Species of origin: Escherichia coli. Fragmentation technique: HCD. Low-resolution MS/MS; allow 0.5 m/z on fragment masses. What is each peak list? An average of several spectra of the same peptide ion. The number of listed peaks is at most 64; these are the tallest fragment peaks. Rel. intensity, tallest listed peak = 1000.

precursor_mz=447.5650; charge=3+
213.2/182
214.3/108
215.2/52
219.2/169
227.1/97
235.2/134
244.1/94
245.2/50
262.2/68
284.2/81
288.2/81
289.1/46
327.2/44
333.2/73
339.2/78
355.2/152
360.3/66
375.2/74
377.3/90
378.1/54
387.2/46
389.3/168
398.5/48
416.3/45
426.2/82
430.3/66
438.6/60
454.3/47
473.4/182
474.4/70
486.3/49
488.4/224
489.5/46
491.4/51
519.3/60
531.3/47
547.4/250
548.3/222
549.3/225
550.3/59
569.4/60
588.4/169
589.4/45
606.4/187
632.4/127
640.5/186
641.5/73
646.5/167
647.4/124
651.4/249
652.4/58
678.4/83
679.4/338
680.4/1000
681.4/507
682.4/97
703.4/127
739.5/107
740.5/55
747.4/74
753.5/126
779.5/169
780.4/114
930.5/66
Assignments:
* 288.2 = y2+
* 416.3 = y3+
* 473.4 = y4+
* 588.4 = y5+
* 703.4 = y6+
* 930.5 = y9+
* 753.5 = b8+
* 377.3 = b8++
* 474.4 = y4+ iso1
* 589.4 = y5+ iso1
Peptide: AIPEGAVDN[+0.9840]GQLR
ID confidence: 90%
Competing matches: none close
Theoretical neutral mass: 1339.6732 Da; From protein: Ketol-acid reductoisomerase (NADP(+)) (ilvC, P05793); Position in protein: 447-459; Protein's organism: Escherichia coli; Stretches of unproven order: A1-E4, G5-V7, L12-R13